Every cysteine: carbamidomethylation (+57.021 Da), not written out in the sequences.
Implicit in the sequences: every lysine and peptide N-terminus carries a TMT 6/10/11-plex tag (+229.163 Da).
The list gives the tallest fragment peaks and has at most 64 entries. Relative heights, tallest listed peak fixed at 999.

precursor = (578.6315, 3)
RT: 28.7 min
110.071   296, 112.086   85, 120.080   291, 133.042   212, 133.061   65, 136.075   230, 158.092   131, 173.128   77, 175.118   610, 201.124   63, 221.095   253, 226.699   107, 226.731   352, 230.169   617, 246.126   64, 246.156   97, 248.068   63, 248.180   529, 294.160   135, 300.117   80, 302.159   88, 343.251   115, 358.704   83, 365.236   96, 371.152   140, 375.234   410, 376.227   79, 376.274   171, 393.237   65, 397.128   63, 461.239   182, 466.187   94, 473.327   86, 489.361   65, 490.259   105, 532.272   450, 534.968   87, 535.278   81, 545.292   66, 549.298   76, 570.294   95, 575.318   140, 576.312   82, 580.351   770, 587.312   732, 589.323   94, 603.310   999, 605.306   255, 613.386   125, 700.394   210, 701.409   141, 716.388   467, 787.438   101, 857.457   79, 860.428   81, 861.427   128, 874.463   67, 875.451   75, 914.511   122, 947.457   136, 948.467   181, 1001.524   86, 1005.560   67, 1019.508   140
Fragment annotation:
- 603.31: b4
- 587.31: y5
- 230.17: cleaved tag
- 175.12: y1
- 716.39: b5
- 532.27: b3
- 375.23: y3
- 133.04: C(cam) immonium
- 700.39: y6
- 461.24: b2
- 701.41: y6 iso1
- 575.32: a4
- 947.46: y8
- 294.16: y5(2+)
- 158.09: y1-NH3
- 490.26: y4
- 787.44: b6
- 112.09: R-NH3 immonium
- 576.31: a4 iso1
- 860.43: y7
- 300.12: internal-PDS
- 874.46: b7
Match: ACAALASCLPDSLR
Confidence: 99%
Also possible: none
Formula: C69[13C]4H125N20[15N]O23S2
Calculated monoisotopic mass: 1732.8803 Da

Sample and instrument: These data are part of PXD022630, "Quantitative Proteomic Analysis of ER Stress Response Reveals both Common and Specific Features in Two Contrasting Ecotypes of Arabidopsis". Organism of origin: Arabidopsis thaliana. The proteins were cleaved with trypsin. Mass spectrometer: Q Exactive. Fragmentation method: HCD.